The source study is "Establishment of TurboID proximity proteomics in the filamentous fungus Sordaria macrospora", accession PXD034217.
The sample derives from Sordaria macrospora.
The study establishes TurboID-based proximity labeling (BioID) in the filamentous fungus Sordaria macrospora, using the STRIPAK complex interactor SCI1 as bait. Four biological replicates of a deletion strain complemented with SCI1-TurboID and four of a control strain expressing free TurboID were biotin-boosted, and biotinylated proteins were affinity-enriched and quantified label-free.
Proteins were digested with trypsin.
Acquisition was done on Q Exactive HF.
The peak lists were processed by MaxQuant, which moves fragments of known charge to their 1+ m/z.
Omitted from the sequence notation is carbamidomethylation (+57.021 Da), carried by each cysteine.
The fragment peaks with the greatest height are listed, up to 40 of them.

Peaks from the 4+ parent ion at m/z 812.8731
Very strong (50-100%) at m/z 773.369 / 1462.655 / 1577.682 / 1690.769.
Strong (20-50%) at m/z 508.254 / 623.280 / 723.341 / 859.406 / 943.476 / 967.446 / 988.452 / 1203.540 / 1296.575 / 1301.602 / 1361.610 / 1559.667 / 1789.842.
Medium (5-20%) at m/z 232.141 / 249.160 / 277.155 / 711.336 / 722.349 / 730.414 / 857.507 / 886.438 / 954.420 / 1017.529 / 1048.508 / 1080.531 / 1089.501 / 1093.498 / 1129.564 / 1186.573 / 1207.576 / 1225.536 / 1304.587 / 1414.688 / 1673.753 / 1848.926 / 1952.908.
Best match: YLYAAEGGEGVDAYVIDTGTNTEHVDFEGR
Reliability: near certain
PTMs: none
Monoisotopic mass: 3247.4582 Da
Error: +1.6 ppm
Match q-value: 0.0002
Source protein: Uncharacterized protein (SMACR_01351, A0A8S8ZR45)
Protein's organism: Sordaria macrospora
Precursor neutral mass: 3247.463 Da
Residues the ladder does not order: Y1-L2, Y3-E6, G7-E9, G10-D12, F27-E28, G29-R30
What each peak is: y_2+ (232.141), a_2+ (249.160), b_2+ (277.155), y_4+ (508.254), y_5+ (623.280), b_6+ (711.336), y_6+ (722.349), y_7+ (859.406), b_9+ (954.420), y_8+ (988.452), y_9+ (1089.501), y_10+ (1203.540), b_12+ (1225.536), b_13+ (1296.575), y_11+ (1304.587), y_12+ (1361.610), y_13+ (1462.655), y_14-H2O+ (1559.667), y_14+ (1577.682), y_15-NH3+ (1673.753), y_15+ (1690.769), y_16+ (1789.842), y_17+ (1952.908)